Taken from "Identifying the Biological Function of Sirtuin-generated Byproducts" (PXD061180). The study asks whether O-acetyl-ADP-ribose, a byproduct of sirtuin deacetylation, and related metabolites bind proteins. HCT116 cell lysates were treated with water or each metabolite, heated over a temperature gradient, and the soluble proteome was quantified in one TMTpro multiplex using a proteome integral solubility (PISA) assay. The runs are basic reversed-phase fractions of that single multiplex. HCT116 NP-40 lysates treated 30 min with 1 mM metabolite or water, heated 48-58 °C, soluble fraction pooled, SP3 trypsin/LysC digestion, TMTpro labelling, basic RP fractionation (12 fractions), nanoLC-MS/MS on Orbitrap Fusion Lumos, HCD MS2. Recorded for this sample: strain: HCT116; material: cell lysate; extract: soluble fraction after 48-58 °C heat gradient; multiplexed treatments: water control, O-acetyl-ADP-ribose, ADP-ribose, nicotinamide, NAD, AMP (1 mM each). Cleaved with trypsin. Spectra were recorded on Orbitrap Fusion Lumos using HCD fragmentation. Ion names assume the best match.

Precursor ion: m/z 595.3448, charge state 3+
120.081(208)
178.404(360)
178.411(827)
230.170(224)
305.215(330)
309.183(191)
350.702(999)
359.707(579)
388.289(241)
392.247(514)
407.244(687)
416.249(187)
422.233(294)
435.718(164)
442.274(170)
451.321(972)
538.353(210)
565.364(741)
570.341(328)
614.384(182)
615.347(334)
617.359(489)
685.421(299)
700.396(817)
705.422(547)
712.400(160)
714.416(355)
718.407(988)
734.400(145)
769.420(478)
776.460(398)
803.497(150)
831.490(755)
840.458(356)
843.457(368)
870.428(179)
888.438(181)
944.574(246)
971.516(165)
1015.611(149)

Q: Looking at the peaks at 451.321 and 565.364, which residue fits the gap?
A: Subtraction gives 114.043, which matches the residue mass of asparagine (N) (114.043).

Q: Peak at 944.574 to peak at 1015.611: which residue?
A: That is a gap of 71.037, so it matches alanine (A) (residue mass 71.037).

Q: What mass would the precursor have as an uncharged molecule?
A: Take the m/z, subtract 1.00728, multiply what remains by 3, and you get 1783.013 Da.

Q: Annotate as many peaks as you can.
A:
305.215: intact tag
392.247: b1
451.321: y1
565.364: y2
617.359: b3
700.396: b4-18
705.422: y4-64
712.400: y3
718.407: b4
769.420: y4
776.460: y5-64
803.497: a5
831.490: b5
840.458: y5
944.574: b6
1015.611: b7

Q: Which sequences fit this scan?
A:
- [TMTpro]-SPQTLLAGM[Oxidation]NK[TMTpro] (almost certain)

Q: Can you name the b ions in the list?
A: b1, b3, b4, b5, b6 and b7.

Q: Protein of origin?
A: ATP-binding cassette sub-family E member 1 (ABCE1, P61221), residues 547 to 557.

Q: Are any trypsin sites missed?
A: No missed cleavages.